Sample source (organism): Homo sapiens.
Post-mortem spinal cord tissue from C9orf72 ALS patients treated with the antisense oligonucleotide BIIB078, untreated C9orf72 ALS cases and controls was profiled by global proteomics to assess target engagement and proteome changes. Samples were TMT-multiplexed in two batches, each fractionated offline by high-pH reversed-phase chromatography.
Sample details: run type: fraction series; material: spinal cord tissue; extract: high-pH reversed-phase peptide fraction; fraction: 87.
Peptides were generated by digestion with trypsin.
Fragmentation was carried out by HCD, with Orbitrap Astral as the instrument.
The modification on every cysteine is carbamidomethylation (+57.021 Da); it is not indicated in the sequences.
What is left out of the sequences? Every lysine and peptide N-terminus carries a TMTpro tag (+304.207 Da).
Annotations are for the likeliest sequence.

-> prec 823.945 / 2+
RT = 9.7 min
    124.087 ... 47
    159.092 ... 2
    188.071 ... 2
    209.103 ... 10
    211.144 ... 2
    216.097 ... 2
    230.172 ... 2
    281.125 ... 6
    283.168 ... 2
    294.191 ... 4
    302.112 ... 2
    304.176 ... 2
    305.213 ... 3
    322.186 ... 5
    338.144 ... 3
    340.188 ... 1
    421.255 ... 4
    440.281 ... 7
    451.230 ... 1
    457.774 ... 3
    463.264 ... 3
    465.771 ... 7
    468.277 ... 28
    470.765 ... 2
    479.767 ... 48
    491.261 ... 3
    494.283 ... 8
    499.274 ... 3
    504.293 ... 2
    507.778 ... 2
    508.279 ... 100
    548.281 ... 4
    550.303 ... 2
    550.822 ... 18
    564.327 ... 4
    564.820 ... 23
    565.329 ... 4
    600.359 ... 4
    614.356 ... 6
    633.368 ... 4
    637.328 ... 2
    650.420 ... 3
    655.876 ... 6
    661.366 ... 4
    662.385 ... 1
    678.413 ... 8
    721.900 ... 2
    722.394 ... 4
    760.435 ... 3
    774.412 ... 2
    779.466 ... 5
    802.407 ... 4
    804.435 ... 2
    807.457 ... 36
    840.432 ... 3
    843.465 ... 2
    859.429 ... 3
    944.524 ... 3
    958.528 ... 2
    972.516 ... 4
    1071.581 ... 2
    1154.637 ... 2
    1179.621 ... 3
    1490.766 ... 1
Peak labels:
840.43	y7+
1179.62	y10+
468.28	b1+
565.33	b2+
678.41	b3+
807.46	b4+
614.36	b8++
721.90	b10++
302.11	y2-NH3+
655.88	b9-H2O++
440.28	a1+
650.42	a3+
779.47	a4+
340.19	int(PIE)
421.26	int(HGII)
159.09	imm(W)
305.21	cleaved tag
Proposed peptide: YPIEHGIITNW
How sure: high, 99%
Competing matches: none found
Mods: only the fixed ones
Formula: C72[13C]7H116N16[15N]2O20
Theoretical neutral mass: 1645.8789 Da
Share of listed intensity explained: 25%
Backbone bonds with an ion: 6 of 10
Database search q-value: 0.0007
Cleavage: one end was not made by the enzyme